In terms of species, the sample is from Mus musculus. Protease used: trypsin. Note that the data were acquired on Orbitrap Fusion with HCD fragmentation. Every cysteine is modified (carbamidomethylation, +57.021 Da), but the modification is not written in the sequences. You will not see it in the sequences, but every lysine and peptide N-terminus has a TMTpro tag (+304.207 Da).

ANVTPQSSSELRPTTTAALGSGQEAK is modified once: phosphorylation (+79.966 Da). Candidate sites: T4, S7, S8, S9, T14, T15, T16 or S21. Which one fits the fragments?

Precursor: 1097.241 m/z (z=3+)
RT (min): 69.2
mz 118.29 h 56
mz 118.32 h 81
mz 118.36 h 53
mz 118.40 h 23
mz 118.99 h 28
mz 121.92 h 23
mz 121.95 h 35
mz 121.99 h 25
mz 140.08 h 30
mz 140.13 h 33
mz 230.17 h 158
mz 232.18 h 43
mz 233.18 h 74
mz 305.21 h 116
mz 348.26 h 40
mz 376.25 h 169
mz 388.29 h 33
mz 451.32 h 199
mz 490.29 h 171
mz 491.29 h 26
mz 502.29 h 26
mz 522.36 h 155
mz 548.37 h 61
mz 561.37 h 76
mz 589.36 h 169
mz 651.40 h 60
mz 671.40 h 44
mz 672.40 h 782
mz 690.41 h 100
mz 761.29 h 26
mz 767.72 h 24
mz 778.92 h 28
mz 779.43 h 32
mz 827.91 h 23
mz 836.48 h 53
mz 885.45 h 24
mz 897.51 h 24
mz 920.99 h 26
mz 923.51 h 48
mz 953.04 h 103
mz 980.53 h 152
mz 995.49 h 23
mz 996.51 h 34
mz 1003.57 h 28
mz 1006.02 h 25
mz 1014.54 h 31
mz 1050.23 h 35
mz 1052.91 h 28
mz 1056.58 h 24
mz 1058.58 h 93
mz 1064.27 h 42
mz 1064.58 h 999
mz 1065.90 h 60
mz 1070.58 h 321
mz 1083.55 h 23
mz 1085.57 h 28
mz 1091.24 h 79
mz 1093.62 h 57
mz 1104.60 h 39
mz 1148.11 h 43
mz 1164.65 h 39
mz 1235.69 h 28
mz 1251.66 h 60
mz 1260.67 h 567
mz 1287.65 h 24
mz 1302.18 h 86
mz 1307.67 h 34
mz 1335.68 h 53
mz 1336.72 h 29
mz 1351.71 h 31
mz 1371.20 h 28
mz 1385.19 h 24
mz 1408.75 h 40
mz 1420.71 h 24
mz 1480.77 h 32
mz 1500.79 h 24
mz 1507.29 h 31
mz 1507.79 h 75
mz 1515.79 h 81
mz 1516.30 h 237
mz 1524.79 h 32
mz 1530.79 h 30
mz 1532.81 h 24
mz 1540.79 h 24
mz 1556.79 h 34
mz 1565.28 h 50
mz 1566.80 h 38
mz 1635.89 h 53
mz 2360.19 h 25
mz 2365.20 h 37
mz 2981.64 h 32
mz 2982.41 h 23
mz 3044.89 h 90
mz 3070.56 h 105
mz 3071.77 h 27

T4, not S7, is consistent with b6 at 995.49, y20^2 at 1148.11 and y22^2 at 1260.67. Fits T4, not S8: y19^2 at 1104.60, y20^2 at 1148.11 and y22^2 at 1260.67. Looking at y19^2 at 1104.60, y20^2 at 1148.11 and y22^2 at 1260.67, the match is with T4, not with S9. The modification is placed on T4, which gives ANVT[Phospho]PQSSSELRPTTTAALGSGQEAK.

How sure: 98%
Marked peaks: {"tag ion": 305.21, "a1": 348.26, "b1": 376.25, "y1": 451.32, "b2": 490.29, "y2": 522.36, "a3": 561.37, "b3": 589.36, "y3": 651.40, "b4-H3PO4": 672.40, "b12-H3PO4^2": 778.92, "b12-H3PO4^2 M+1": 779.43, "b12^2": 827.91, "y5": 836.48, "b6-H3PO4": 897.51, "y6": 923.51, "y16^2": 953.04, "y7": 980.53, "b6": 995.49, "b17-H3PO4^2": 1014.54, "prec-H3PO4^3": 1064.58, "prec-H2O^3": 1091.24, "y8": 1093.62, "y19^2": 1104.60, "y20^2": 1148.11, "y9": 1164.65, "y10": 1235.69, "y22-H2O^2": 1251.66, "y22^2": 1260.67, "b10-H3PO4": 1287.65, "y23-H3PO4^2": 1302.18, "b24-H3PO4^2": 1335.68, "y24-H3PO4^2": 1351.71, "b25-H3PO4^2": 1371.20, "y25-H3PO4^2": 1408.75, "y14": 1635.89}